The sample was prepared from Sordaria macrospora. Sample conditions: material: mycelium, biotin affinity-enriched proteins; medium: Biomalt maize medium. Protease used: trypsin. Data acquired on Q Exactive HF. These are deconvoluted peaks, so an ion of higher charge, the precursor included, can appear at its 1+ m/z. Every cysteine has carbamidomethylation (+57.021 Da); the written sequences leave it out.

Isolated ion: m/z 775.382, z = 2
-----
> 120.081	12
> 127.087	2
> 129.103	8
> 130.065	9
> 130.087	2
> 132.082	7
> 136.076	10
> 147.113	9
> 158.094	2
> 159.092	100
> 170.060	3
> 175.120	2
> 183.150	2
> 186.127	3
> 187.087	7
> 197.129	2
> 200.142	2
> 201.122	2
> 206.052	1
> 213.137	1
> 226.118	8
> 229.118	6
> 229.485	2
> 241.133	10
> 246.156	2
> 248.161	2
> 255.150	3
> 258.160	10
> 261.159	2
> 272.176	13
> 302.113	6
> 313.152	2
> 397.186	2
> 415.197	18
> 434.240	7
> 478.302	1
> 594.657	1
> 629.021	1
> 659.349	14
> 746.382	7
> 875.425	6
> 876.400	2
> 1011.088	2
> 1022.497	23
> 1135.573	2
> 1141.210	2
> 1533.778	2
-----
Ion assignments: y(1) 147.11 | y(2) 248.16 | y(3) 434.24 | y(5) 659.35 | y(6) 746.38 | y(7) 875.43 | y(8) 1022.50 | y(9) 1135.57 | b(2) 229.12 | b(3) 415.20 | y(1)-H2O 129.10 | y(1)-NH3 130.09 | b(3)-H2O 397.19 | a(2) 201.12 | int(PQ) 226.12 | int(IF) 261.16 | int(DW) 302.11 | int(SPQ) 313.15 | immonium F 120.08 | immonium W 159.09
Candidate: LDWIFESPQWTK
Confidence in the match: 90%
Next best: none
Modifications: none; Monoisotopic mass: 1548.7613 Da; Explained intensity: 70%; Species: Sordaria macrospora; Observed mass: 1548.749 Da; Order not fixed by the main ion series: L1-D2, P8-Q9